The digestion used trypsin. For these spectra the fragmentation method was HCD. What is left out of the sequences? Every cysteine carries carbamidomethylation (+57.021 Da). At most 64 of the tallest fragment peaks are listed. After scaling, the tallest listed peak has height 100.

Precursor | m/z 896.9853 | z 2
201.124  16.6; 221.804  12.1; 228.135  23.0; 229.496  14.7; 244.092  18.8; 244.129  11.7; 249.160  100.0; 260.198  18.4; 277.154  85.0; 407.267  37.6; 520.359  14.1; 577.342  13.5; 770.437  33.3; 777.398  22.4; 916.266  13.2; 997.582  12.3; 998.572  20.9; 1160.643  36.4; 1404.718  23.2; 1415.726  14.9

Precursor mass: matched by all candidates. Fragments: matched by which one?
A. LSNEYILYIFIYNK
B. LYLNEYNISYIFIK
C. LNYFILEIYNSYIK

Answer: B
In terms of matched b and y ions, the counts are 1 for A, 7 for B and 2 for C.

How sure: 0.99
Peak identities:
201.124	int. IS
228.135	int. LN
244.092	int. NE
249.160	a2
260.198	y2
277.154	b2
407.267	y3
520.359	y4
770.437	y6
997.582	y8
1160.643	y9